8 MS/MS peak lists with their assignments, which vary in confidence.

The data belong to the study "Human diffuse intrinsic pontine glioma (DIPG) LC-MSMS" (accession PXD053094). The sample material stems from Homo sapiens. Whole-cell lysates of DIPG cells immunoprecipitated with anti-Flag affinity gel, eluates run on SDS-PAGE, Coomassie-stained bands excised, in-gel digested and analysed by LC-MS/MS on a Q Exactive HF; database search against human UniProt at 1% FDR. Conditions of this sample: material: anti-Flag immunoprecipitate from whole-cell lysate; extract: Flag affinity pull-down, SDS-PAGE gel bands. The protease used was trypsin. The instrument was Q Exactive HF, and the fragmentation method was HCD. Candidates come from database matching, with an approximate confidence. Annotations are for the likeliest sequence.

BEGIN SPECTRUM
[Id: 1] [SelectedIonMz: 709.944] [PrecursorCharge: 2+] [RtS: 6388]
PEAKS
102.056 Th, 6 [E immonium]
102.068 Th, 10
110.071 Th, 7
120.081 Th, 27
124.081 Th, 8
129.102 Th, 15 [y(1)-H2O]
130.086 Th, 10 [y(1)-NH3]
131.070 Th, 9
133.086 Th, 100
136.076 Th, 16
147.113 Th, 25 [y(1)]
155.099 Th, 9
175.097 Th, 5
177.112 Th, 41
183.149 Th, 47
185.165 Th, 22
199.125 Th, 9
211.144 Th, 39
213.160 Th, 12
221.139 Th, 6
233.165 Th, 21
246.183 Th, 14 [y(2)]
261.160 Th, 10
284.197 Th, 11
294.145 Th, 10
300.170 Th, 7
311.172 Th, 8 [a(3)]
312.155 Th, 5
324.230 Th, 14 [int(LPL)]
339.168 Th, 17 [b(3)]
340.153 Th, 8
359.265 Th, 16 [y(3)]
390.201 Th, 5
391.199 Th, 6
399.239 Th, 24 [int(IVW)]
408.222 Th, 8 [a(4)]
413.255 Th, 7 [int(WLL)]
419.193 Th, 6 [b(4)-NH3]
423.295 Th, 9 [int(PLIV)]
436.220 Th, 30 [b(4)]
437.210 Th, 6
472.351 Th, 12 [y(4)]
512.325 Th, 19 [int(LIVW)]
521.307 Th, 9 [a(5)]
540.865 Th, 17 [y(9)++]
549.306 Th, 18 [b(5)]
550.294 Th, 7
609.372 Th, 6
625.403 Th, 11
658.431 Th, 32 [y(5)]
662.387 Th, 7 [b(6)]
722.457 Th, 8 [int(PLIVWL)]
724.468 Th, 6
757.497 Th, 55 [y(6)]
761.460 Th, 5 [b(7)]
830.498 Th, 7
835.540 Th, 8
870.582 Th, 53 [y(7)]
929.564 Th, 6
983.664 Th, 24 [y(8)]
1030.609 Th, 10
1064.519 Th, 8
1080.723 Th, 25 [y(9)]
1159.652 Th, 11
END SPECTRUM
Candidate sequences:
1. (-18.01)-ENLPLIVWLLVK, probability 75%
Precursor neutral mass: 1417.873 Da

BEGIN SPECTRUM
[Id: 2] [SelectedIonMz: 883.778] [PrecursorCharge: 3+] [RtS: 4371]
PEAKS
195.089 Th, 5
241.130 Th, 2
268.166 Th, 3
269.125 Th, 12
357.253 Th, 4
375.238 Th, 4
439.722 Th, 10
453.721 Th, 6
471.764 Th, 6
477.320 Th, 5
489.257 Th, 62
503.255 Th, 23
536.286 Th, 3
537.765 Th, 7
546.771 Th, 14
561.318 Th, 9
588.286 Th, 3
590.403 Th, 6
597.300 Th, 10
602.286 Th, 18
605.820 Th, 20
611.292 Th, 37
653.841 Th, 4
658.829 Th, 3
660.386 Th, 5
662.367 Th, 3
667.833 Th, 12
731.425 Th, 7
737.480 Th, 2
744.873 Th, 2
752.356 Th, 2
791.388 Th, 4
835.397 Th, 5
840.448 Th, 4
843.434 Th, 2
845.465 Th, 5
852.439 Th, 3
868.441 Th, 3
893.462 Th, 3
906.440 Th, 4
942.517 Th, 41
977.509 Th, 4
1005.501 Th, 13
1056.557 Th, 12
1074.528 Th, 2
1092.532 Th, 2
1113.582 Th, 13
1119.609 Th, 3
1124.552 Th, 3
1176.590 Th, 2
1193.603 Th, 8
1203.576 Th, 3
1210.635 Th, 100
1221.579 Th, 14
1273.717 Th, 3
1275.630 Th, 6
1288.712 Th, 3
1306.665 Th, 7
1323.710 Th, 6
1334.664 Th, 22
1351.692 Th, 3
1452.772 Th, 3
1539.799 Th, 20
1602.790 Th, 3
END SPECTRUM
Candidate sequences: none found
Precursor neutral mass: 2648.312 Da

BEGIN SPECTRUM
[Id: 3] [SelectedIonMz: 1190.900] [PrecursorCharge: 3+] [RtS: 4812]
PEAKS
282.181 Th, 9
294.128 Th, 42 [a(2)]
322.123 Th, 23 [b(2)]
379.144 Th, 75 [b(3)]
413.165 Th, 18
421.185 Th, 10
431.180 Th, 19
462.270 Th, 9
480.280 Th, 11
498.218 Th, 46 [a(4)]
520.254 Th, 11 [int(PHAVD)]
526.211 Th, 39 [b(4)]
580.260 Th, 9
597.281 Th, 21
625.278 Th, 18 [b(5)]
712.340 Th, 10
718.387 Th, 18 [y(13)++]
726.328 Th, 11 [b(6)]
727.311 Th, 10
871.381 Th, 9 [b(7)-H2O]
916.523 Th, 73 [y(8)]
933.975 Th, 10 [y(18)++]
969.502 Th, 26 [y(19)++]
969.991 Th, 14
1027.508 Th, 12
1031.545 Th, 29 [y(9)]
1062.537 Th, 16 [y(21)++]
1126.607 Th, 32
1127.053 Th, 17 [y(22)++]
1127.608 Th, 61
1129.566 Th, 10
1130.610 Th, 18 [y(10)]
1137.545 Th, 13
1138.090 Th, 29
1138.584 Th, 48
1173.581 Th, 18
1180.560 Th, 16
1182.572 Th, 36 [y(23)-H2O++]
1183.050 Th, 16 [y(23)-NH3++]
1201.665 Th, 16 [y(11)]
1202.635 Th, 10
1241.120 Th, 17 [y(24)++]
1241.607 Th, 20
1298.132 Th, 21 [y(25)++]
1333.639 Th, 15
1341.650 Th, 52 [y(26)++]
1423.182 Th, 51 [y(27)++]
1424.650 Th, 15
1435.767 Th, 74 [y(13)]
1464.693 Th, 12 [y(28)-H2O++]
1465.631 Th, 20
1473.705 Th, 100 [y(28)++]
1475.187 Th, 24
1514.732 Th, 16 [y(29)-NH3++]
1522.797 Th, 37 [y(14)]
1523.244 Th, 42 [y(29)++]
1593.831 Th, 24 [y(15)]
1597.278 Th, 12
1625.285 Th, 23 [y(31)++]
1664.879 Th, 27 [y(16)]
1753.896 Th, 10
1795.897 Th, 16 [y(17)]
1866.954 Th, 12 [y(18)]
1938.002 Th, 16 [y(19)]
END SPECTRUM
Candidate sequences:
1. C(+71.04)FGFVTYSNVEEADAAMAASPHAVDGNTVELKR, probability 75%
Precursor neutral mass: 3569.678 Da

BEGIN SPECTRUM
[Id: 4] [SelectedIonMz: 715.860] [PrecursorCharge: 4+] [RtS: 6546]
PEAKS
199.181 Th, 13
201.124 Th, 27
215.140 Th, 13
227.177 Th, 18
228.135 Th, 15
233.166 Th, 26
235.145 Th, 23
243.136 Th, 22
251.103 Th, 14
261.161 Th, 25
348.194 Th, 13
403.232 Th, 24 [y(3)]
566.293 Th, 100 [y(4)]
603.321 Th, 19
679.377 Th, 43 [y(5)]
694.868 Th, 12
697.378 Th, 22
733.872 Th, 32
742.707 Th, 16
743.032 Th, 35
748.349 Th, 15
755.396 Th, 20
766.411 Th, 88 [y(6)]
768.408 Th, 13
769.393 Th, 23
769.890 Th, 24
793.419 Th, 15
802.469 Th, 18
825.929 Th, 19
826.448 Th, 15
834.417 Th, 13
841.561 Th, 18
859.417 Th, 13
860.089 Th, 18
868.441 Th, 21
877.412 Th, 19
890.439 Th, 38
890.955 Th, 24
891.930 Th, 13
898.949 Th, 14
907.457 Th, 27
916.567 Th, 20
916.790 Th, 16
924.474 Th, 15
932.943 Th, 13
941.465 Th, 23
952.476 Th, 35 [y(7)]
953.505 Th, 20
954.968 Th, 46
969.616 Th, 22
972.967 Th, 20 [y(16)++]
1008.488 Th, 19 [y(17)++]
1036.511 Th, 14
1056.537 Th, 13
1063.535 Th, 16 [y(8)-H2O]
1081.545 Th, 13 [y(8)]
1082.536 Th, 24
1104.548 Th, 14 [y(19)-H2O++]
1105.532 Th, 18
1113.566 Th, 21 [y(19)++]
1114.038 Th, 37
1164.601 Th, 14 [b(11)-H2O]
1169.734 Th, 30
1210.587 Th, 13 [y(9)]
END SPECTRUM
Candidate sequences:
1. LGLSYTPLAEVGLNALEEWSIYIDR and a potassium ion in place of a proton (+37.956 Da), position not fixed by the fragments, probability 40%
Precursor neutral mass: 2859.411 Da

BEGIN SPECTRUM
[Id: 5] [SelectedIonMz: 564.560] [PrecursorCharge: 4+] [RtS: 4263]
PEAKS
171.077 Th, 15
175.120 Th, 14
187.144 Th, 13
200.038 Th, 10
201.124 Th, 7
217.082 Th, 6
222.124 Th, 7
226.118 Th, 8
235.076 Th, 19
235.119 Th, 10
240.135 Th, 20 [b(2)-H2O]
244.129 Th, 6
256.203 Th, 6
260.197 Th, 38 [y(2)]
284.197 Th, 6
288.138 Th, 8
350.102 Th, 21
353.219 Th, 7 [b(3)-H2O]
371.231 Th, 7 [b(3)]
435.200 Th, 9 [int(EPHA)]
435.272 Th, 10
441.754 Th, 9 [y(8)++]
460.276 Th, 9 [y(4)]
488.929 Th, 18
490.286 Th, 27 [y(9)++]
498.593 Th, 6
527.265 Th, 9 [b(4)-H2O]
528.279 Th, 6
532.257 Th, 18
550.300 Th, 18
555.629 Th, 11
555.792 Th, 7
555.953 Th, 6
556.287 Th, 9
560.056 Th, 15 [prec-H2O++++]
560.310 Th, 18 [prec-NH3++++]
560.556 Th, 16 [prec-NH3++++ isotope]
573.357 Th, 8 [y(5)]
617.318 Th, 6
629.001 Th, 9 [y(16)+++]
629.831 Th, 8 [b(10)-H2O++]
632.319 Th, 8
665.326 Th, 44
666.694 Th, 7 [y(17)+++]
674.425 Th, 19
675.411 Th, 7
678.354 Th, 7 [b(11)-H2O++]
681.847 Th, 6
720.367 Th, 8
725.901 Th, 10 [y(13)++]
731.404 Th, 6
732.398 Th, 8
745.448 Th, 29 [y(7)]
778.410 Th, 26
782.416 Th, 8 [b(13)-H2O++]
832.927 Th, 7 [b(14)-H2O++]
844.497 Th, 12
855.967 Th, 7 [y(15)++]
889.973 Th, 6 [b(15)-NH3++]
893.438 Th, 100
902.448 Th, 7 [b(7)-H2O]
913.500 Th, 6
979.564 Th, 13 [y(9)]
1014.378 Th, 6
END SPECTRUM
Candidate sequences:
1. EKLC(+71.04)FLDKVEPHATIAEIK, probability 90%
Mods: propionamide on C4 | Backbone bonds with an ion: 10 of 18 | Precursor neutral mass: 2254.211 Da

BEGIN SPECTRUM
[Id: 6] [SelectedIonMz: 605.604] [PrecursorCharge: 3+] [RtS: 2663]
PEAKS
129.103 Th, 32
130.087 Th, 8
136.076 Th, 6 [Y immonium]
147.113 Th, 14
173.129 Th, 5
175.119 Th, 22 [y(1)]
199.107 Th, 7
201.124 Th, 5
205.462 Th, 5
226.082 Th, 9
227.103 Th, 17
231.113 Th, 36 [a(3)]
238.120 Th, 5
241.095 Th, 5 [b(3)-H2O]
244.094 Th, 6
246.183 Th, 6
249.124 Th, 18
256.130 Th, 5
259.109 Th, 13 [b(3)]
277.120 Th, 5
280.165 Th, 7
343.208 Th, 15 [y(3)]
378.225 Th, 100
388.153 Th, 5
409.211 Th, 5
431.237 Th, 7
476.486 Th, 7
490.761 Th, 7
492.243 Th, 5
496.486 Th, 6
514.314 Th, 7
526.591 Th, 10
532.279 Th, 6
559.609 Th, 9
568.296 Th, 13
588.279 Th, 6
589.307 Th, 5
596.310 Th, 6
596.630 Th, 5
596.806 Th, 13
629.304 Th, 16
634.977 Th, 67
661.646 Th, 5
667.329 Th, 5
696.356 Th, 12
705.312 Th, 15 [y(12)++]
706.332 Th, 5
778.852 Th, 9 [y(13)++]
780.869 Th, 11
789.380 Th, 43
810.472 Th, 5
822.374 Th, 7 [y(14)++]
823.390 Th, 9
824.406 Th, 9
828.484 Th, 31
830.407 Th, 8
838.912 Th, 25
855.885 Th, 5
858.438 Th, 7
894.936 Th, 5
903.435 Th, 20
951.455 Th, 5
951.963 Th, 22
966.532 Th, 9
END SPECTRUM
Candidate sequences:
1. NGSFGGQYSEC(+57.02)R(+14.02)DPAR, probability 15%
2. NGSFGGQYSEC(+57.02)RD(+14.02)PAR, probability 10%
3. NGSFGGQYSE(+14.02)C(+57.02)RDPAR, probability 10%
The site of the modification is ambiguous.
Precursor neutral mass: 1813.790 Da

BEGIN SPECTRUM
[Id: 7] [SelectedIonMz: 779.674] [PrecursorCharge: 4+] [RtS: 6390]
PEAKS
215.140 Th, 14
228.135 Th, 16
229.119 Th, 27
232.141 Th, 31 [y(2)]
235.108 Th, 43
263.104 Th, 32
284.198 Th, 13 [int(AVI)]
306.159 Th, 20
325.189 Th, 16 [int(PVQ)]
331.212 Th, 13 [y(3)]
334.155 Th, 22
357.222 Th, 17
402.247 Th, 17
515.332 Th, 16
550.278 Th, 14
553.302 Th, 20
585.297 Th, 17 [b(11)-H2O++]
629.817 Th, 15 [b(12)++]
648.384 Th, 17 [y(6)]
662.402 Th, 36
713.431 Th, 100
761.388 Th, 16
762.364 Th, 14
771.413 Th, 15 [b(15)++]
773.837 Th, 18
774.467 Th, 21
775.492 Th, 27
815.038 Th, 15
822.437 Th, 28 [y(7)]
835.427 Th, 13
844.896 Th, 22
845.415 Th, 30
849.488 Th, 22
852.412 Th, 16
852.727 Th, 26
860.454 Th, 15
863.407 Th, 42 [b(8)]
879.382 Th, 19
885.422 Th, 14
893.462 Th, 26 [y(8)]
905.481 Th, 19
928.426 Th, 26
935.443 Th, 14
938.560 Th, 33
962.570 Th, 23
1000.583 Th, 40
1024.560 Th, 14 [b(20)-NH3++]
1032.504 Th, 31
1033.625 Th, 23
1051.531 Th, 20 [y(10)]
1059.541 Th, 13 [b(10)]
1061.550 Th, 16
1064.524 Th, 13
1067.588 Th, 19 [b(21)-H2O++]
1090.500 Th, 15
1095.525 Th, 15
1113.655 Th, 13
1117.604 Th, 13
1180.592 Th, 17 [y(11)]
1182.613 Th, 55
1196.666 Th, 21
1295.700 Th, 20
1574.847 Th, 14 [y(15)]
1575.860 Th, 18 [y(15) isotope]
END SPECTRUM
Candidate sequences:
1. AHGISSYFPVQAAVIPALLESAAC(+71.04)GFLVGR, probability 30%
2. LVAAPLFELYDNAPGYGPIISSLPQLLSR as its M+1 isotope, probability 5%
More than one sequence is compatible with the scan.
Precursor neutral mass: 3114.667 Da

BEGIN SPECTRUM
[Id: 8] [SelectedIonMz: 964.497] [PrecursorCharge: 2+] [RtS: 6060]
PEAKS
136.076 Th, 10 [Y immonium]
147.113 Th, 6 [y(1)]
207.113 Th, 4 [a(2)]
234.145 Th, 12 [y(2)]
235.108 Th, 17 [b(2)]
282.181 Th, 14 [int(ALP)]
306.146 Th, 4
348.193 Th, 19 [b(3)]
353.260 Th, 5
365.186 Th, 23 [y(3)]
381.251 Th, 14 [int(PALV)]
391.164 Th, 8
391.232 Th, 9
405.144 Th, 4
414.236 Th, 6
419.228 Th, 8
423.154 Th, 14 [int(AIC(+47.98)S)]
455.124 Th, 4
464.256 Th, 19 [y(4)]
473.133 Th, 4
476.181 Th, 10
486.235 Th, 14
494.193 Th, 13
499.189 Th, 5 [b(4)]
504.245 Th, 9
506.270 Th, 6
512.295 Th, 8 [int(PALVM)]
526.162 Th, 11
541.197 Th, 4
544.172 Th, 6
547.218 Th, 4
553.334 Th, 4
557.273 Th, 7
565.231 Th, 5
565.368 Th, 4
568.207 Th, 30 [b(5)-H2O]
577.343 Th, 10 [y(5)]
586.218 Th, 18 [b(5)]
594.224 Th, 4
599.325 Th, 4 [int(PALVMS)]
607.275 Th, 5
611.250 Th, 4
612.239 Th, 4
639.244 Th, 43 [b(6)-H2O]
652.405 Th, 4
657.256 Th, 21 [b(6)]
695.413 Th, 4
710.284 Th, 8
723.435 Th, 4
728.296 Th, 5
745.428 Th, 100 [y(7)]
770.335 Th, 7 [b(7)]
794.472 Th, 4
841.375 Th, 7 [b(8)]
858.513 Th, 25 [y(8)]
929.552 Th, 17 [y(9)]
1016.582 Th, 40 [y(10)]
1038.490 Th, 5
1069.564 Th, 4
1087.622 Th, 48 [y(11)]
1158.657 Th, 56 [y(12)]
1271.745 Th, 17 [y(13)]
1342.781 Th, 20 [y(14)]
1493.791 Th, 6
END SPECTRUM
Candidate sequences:
1. YAIC(+47.98)SALAASALPALVMSK, probability 90%
Mods: trioxidation on C4 | Backbone bonds with an ion: 16 of 18 | Precursor neutral mass: 1926.979 Da